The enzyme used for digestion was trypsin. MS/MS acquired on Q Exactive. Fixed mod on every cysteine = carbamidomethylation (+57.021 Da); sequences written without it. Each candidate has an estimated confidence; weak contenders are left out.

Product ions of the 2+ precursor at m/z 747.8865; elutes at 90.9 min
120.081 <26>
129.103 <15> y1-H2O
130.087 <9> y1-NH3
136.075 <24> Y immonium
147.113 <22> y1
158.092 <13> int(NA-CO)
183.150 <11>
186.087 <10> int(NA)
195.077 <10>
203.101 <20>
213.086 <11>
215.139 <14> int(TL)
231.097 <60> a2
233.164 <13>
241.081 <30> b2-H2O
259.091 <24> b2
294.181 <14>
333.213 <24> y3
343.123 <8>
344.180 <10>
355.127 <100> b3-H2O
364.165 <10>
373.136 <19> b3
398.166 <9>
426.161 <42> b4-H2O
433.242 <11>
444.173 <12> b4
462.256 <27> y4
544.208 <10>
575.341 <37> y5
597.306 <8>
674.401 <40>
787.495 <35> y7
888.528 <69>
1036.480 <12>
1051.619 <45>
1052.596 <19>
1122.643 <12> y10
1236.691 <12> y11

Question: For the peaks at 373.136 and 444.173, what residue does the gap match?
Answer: Gap of 71.037 observed, consistent with residue mass 71.037 for alanine (A).

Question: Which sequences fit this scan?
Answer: EENAYTLVIESVK [99%]

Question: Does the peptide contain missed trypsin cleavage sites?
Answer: Missed cleavages: none.

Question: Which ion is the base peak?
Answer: It is b3-H2O at m/z 355.127: the first 3 residues (EEN), charge 1+ after loss of water.